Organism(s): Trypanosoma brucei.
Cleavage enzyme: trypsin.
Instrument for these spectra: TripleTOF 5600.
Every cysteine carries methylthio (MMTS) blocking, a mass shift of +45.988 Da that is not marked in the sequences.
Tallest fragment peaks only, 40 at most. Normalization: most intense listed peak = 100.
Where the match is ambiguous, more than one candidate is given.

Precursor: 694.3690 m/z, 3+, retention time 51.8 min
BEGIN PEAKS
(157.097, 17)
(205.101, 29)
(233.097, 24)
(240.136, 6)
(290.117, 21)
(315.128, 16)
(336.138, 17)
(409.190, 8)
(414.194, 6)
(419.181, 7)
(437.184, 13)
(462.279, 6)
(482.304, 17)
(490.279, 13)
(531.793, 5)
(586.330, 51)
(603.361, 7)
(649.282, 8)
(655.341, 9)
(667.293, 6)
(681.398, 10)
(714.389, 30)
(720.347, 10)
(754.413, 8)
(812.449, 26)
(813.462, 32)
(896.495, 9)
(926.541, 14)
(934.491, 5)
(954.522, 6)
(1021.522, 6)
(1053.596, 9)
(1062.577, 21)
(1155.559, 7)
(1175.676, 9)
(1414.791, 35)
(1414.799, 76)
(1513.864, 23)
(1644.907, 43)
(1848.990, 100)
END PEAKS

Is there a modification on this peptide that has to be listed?
Modifications to report: none.

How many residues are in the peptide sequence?
Number of residues: 19.

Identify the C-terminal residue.
R = arginine.

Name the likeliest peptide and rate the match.
* TMGFMVPAALHIMAQPPIR | 0.99

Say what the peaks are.
- y4, 482.304
- y6 +AQ, 681.398
- y7 +M, 812.449
- y9 +HI, 1062.577
- y9++, 531.793
- y10 +L, 1175.676
- y13 +PAA, 1414.799
- y14 +V, 1513.864
- y15 +M, 1644.907
- y16++ +F, 896.495
- y17 +G, 1848.990
- b2 +TM, 233.097
- b3 +G, 290.117
- b4 +F, 437.184
- b6 +MV, 667.293
- b4-H2O, 419.181
- b6-H2O, 649.282
- a2, 205.101
- a4, 409.190
- internal PAA, 240.136
- internal MGF, 336.138
- internal PAALH, 490.279
- internal PAALHI, 603.361

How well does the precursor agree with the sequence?
Theoretical m/z = 694.3667, thus error = +3.2 ppm.

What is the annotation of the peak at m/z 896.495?
It is y16++ at m/z 896.495: the last 16 residues (FMVPAALHIMAQPPIR), charge 2+.

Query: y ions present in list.
y4, y6, y7, y9, y10, y13, y14, y15, y16 and y17.